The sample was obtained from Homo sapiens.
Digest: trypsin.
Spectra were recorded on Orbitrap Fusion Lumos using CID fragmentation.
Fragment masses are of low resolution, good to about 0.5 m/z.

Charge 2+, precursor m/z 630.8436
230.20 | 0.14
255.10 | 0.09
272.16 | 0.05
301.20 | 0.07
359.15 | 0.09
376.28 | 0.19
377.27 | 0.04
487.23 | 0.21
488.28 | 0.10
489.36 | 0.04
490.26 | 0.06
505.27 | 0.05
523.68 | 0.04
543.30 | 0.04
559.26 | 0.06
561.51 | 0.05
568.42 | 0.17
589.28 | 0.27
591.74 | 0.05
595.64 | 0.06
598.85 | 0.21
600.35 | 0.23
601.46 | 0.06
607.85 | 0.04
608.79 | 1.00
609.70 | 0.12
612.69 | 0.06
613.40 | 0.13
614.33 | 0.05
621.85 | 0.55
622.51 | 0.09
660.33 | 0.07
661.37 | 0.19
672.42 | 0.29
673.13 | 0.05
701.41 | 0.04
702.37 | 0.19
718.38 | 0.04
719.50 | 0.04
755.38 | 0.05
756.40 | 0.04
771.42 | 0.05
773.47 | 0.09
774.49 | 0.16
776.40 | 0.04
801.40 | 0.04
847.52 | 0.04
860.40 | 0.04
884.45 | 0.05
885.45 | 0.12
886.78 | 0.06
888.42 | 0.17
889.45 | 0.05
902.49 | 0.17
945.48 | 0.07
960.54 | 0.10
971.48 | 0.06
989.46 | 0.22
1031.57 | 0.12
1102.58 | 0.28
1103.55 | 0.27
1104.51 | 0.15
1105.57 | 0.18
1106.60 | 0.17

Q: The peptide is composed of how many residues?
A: Residue count: 8.

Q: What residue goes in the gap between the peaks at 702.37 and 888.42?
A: The two peaks differ by 186.05; this matches tryptophan (W), residue mass 186.08.

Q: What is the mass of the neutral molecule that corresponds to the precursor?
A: With 1.00728 as the proton mass, (m/z − 1.00728) × 2 = 1259.673 Da.

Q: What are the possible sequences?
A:
* [+229.1629]-ETEIWTPR (very high, 98%)

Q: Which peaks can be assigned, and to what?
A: y2-NH3 (255.10), y2 (272.16), b1 (359.15), y4 (559.26), b3 (589.28), precursor-H2O^2 (621.85), y5 (672.42), b4 (702.37), y6 (801.40), y7-H2O (884.45), y7-NH3 (885.45), b5 (888.42), b5 M+1 (889.45), y7 (902.49), b6-H2O (971.48), b6 (989.46)

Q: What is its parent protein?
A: SLAM family member 6 (SLAMF6, Q96DU3), residues 294 to 301.